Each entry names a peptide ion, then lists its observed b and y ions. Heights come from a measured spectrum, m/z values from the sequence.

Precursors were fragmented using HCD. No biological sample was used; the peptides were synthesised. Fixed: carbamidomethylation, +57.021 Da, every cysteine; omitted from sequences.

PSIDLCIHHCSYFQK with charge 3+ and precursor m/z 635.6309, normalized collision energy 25
```
147.113  90 y1;
185.092  190 b2;
275.171  20 y2;
413.203  70 b4;
422.240  20 y3;
485.216  100 y7++;
553.745  60 y8++;
610.287  30 y9++;
690.303  90 y10++;
742.326  30 b12++;
746.845  230 y11++;
804.358  450 y12++;
815.861  70 b13++;
832.366  70 y6;
860.900  659 y13++;
879.890  130 b14++;
904.416  999 y14++;
936.461  20 b8;
969.425  70 y7;
1106.484  60 y8
```

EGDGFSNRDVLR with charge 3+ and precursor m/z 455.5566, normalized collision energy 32
```
175.119  230 y1;
187.071  10 b2;
288.203  50 y2;
329.703  40 y5++;
386.725  130 y6++;
387.271  110 y3;
430.241  999 y7++;
502.298  60 y4;
503.775  390 y8++;
532.286  599 y9++;
589.799  190 y10++;
618.310  160 y11++
```

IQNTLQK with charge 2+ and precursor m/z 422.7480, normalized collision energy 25
```
147.113  220 y1;
242.150  380 b2;
275.171  80 y2;
356.193  20 b3;
366.206  120 y6++;
388.255  50 y3;
457.241  60 b4;
489.303  80 y4;
603.346  999 y5;
698.383  140 b6;
731.405  549 y6
```

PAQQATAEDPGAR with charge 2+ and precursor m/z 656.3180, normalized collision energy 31
```
169.097  90 b2;
175.119  30 y1;
297.156  230 b3;
400.230  999 y4;
425.214  110 b4;
496.251  100 b5;
515.257  60 y5;
644.300  70 y6;
715.337  100 y7;
816.385  230 y8;
887.422  280 y9;
912.406  110 b9;
1015.480  170 y10;
1143.539  40 y11;
1214.576  40 y12
```

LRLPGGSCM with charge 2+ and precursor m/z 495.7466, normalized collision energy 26
```
150.058  629 y1;
270.192  240 b2;
297.690  50 b6++;
310.089  609 y2;
341.206  170 b7++;
383.277  490 b3;
397.121  90 y3;
421.221  330 b8++;
454.142  30 y4;
480.329  40 b4;
511.164  40 y5;
537.351  130 b5;
594.372  380 b6;
608.217  569 y6;
681.404  999 b7;
721.301  230 y7;
841.435  929 b8;
877.402  40 y8
```

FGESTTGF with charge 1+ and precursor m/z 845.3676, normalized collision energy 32
```
166.086  250 y1;
205.097  649 b2;
223.108  300 y2;
324.155  529 y3;
334.140  999 b3;
421.172  220 b4;
425.203  130 y4;
522.219  120 b5;
680.289  110 b7
```

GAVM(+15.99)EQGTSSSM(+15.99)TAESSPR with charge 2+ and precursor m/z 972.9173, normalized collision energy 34
```
175.119  131 y1;
228.134  917 b3;
272.172  508 y2;
359.204  557 y3;
375.170  540 b4;
446.236  950 y4;
504.212  360 b5;
575.278  524 y5;
646.315  508 y6;
747.363  508 y7;
981.431  360 y9;
1068.463  491 y10;
1155.495  688 y11;
1256.542  197 y12;
1313.564  999 y13;
1441.622  360 y14;
1570.665  164 y15
```